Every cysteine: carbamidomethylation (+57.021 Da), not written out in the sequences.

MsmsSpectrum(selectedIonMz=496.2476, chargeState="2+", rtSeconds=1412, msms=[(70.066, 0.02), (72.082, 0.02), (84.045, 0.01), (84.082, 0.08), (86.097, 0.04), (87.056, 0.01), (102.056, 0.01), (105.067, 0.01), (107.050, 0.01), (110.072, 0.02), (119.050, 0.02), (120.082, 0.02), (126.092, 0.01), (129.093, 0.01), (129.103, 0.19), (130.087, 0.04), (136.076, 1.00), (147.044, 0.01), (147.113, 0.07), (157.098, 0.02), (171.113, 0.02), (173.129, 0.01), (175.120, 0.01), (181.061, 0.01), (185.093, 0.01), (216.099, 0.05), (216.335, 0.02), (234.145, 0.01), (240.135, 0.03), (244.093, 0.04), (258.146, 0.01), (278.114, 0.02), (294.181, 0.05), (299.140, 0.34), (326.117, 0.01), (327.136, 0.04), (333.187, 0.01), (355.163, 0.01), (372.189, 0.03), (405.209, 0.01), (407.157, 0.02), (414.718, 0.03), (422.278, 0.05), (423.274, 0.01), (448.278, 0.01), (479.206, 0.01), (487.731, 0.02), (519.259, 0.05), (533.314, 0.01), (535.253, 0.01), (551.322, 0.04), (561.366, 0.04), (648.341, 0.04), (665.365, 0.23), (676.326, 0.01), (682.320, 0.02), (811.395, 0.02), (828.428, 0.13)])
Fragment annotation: 84.045 = imm E-H2O | 84.082 = imm K-NH3 | 87.056 = imm N | 102.056 = imm E | 120.082 = imm F | 129.103 = y1-H2O | 130.087 = y1-NH3 | 136.076 = imm Y | 147.113 = y1 | 216.099 = int(NE-CO) | 240.135 = int(EK-H2O) | 244.093 = int(NE) | 258.146 = int(EK) | 278.114 = int(YN) | 294.181 = y2 | 299.140 = a2 | 327.136 = b2 | 333.187 = y5^2 | 372.189 = int(NEK) | 407.157 = int(YNE) | 414.718 = y6^2 | 422.278 = y3 | 519.259 = int(NEKF) | 533.314 = y4-H2O | 535.253 = int(YNEK) | 551.322 = y4 | 648.341 = y5-NH3 | 665.365 = y5 | 811.395 = y6-NH3 | 828.428 = y6
Top hit: YYNEKFK - near certain, 99%
Modifications: none
Formula: C48H66N10O13
Mass error: -0.4 ppm
Share of listed intensity explained: 85%
Backbone bonds with an ion: 6 of 6
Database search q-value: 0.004
Cleavage: one end was not made by the enzyme

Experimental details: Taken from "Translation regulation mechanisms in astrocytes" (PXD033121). Species of origin: Mus musculus. The digesting enzyme was trypsin. Instrument: Q Exactive HF, HCD.